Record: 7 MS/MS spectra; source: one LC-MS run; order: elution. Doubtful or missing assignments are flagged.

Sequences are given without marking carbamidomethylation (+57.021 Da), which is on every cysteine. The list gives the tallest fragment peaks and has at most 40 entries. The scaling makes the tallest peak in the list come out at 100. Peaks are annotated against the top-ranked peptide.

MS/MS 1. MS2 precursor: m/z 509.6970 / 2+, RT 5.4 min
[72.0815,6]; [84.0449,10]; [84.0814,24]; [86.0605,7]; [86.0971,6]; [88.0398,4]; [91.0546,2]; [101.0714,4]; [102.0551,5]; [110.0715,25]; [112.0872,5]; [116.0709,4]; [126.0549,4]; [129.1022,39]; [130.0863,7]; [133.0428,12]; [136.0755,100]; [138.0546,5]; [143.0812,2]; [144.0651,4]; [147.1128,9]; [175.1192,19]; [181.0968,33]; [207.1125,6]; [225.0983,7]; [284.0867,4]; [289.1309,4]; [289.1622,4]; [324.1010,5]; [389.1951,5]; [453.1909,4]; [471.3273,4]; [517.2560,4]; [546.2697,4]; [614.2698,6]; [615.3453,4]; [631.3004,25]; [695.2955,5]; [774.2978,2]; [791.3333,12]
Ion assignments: no assignments
First choice: not identified

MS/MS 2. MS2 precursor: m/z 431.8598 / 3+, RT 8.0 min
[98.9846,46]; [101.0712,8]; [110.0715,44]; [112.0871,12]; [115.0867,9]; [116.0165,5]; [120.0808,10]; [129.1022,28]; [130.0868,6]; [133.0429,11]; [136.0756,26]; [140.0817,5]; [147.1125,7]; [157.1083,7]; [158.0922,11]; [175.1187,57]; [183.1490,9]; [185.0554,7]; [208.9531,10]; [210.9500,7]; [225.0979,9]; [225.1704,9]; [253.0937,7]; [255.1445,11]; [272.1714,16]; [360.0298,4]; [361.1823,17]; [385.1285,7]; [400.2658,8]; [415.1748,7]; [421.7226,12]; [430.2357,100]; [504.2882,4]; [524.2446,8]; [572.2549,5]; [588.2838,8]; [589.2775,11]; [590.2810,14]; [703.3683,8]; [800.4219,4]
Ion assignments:
- y1 +R, 175.1187
- y3 +AD, 361.1823
- y4 +Y, 524.2446
- b3 +CSH, 385.1285
- y1-H2O, 157.1083
- y1-NH3, 158.0922
- a1, 133.0429
- imm. Q, 101.0712
- imm. H, 110.0715
- imm. R-NH3, 112.0871
- imm. Y, 136.0756
First choice: CSHLGQSYADR [70%]

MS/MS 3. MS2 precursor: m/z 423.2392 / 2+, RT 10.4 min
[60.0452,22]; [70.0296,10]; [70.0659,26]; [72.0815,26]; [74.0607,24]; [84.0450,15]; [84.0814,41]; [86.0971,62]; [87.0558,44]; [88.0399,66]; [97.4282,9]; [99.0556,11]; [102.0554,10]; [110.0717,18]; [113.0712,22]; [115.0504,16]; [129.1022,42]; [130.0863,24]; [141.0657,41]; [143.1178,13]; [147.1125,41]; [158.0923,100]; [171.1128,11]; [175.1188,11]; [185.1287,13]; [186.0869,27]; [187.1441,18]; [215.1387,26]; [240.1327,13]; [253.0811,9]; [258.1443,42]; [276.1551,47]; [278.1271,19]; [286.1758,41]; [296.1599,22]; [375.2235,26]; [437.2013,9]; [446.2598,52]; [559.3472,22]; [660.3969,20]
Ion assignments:
- y1 +K, 147.1125
- y2 +E, 276.1551
- y3 +V, 375.2235
- y4 +A, 446.2598
- y5 +L, 559.3472
- y6 +T, 660.3969
- b2 +NA, 186.0869
- y1-H2O, 129.1022
- y1-NH3, 130.0863
- y2-H2O, 258.1443
- a1, 87.0558
- a2, 158.0923
- internal-AV-CO, 143.1178
- internal-AV, 171.1128
- internal-LA, 185.1287
- internal-TL-CO, 187.1441
- internal-TL, 215.1387
- internal-ATL, 286.1758
- imm. V, 72.0815
- imm. T, 74.0607
- imm. E-H2O, 84.0450
- imm. K-NH3, 84.0814
- imm. L/I, 86.0971
- imm. E, 102.0554
First choice: NATLAVEK [99%]
Precursor mass error: -1.9 ppm
Bond coverage: 6 of 7
Termini: one end was not made by the enzyme

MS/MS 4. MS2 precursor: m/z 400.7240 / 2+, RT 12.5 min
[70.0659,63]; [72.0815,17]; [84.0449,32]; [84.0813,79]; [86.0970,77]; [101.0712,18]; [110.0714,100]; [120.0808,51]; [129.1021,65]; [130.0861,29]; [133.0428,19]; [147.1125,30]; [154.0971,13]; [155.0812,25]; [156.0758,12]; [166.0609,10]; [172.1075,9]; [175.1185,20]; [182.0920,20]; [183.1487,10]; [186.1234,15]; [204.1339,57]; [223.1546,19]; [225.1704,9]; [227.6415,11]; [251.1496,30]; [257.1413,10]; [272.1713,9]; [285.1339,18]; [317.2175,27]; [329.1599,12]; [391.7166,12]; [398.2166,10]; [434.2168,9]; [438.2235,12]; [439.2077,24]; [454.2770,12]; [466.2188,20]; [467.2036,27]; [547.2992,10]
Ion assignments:
- y1 +K, 147.1125
- y2 +G, 204.1339
- y3 +L, 317.2175
- y4 +H, 454.2770
- y4 2+, 227.6415
- y1-H2O, 129.1021
- y1-NH3, 130.0861
- y2-H2O, 186.1234
- b2-H2O, 182.0920
- b3-H2O, 329.1599
- b4-H2O, 466.2188
- b4-NH3, 467.2036
- a1, 101.0712
- a2, 172.1075
- precursor-H2O 2+, 391.7166
- internal-HL-CO, 223.1546
- internal-HL, 251.1496
- internal-FH-CO, 257.1413
- internal-FH, 285.1339
- internal-FHL, 398.2166
- imm. Q-NH3, 84.0449
- imm. K-NH3, 84.0813
- imm. L/I, 86.0970
- imm. H, 110.0714
- imm. F, 120.0808
First choice: QAFHLGK [98%]
Precursor mass error: -0.8 ppm
Bond coverage: 4 of 6
Termini: one end was not made by the enzyme

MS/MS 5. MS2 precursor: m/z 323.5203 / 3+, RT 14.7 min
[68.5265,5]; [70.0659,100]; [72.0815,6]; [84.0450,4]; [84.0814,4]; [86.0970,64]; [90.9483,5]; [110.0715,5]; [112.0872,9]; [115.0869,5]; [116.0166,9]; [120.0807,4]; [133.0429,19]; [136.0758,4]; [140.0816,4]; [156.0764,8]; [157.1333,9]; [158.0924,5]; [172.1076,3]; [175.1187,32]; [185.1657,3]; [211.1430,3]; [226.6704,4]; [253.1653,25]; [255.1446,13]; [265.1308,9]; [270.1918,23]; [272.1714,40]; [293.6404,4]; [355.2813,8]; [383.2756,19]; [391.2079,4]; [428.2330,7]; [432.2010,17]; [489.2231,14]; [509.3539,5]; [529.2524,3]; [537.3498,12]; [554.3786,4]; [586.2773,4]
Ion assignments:
- y1 +R, 175.1187
- y2 +P, 272.1714
- y3 +C, 432.2010
- y4 +G, 489.2231
- y5 +P, 586.2773
- y5 2+, 293.6404
- y7 2+ +RL, 428.2330
- b2 +IR, 270.1918
- b3 +L, 383.2756
- b5 +PG, 537.3498
- y1-NH3, 158.0924
- y2-NH3, 255.1446
- b2-NH3, 253.1653
- a3, 355.2813
- a5, 509.3539
- internal-LP, 211.1430
- imm. P, 70.0659
- imm. L/I, 86.0970
- imm. R-NH3, 112.0872
- imm. C(cam), 133.0429
First choice: IRLPGCPR [99%]
Precursor mass error: +0.5 ppm
Bond coverage: 7 of 7
Termini: one end was not made by the enzyme

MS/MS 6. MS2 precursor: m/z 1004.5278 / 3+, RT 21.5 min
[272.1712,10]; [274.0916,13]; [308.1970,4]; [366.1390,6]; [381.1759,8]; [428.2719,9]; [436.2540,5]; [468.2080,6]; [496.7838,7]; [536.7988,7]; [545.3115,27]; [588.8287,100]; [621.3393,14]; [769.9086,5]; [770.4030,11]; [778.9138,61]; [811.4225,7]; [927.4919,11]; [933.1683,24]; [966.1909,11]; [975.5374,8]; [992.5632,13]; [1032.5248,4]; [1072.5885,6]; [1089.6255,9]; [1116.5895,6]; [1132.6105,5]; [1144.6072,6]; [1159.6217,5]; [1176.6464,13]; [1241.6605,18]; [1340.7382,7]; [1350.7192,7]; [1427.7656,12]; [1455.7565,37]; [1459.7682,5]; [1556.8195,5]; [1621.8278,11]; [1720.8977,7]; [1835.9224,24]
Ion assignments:
- y2 +PR, 272.1712
- y3 +R, 428.2719
- y9, 992.5632
- y9 2+, 496.7838
- y10 +P, 1089.6255
- y10 2+, 545.3115
- y11 +S, 1176.6464
- y11 2+, 588.8287
- y14 +PAD, 1459.7682
- y15 +P, 1556.8195
- y15 2+, 778.9138
- y20 2+, 1032.5248
- y26 2+, 1350.7192
- y27 3+ +P, 933.1683
- y28 3+ +V, 966.1909
- b11, 1132.6105
- b14 +PPE, 1455.7565
- b17 +PPA, 1720.8977
- b18 +D, 1835.9224
- y9-NH3, 975.5374
- y10-NH3, 1072.5885
- y10-NH3 2+, 536.7988
- y11-NH3, 1159.6217
- y15-H2O 2+, 769.9086
- y15-NH3 2+, 770.4030
- a14, 1427.7656
- internal-PPL, 308.1970
- internal-PPAD, 381.1759
- internal-PPLQ, 436.2540
- internal-PPADS, 468.2080
First choice: DVPPLQAARP[Oxidation]APPEPPADSPPAGPLERPR [30%]

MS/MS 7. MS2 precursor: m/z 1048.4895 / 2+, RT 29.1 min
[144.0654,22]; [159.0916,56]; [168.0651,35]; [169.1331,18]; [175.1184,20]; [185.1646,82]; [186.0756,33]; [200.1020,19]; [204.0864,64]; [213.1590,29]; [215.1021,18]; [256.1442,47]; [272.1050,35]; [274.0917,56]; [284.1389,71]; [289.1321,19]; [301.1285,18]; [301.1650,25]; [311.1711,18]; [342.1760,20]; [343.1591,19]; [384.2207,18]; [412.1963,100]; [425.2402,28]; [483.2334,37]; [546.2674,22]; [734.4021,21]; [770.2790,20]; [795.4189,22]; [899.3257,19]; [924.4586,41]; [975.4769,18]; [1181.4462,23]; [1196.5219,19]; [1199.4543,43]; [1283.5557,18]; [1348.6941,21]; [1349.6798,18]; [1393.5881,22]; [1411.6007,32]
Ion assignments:
- b2 +IV, 213.1590
- b10, 1196.5219
- b11 +S, 1283.5557
- b12 +Q, 1411.6007
- b12-H2O, 1393.5881
- a2, 185.1646
- internal-GGW, 301.1285
- internal-QPW, 412.1963
- internal-PWQA, 483.2334
- imm. W, 159.0916
First choice: IVGGWECEQHSQPWQAAL [60%]

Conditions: The origin of the sample is Homo sapiens. The study surveys proteins other than human chorionic gonadotrophin in commercial hCG pharmaceutical formulations. Several batches of urine-derived products and one recombinant product were digested and analysed by shotgun proteomics to identify contaminating urinary proteins. Cleavage enzyme: trypsin. The measurements used Q Exactive as the mass spectrometer and HCD for fragmentation.